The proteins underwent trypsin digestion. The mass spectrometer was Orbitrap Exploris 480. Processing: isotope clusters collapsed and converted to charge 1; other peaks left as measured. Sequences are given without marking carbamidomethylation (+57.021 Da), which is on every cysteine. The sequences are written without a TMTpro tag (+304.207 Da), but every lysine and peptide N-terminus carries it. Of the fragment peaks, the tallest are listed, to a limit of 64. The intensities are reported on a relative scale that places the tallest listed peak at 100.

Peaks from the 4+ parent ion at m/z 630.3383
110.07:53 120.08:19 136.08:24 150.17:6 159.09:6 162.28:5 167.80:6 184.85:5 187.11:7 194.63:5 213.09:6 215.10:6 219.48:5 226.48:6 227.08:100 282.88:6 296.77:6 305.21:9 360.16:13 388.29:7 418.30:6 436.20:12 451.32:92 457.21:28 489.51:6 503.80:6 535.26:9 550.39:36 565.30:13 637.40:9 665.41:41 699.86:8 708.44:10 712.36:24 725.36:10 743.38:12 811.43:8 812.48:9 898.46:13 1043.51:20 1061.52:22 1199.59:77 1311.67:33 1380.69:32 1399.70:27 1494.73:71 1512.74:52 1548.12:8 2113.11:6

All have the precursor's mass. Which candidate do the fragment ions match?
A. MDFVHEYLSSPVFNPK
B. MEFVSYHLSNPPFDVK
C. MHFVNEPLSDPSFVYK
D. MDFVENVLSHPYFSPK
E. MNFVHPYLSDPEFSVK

B

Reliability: 0.99
Interpreted peaks:
mz,ion
451.32,y1+
550.39,y2+
665.41,y3+
812.48,y4+
503.80,y6++
565.30,b2+
712.36,b3+
811.43,b4+
898.46,b5+
1061.52,b6+
1311.67,b8+
699.86,b9++
1512.74,b10+
1043.51,b6-H2O+
1380.69,b9-H2O+
1494.73,b10-H2O+
187.11,internal-VS
215.10,internal-DV
360.16,internal-PFD
457.21,internal-PPFD
110.07,immonium H
120.08,immonium F
136.08,immonium Y
305.21,cleaved tag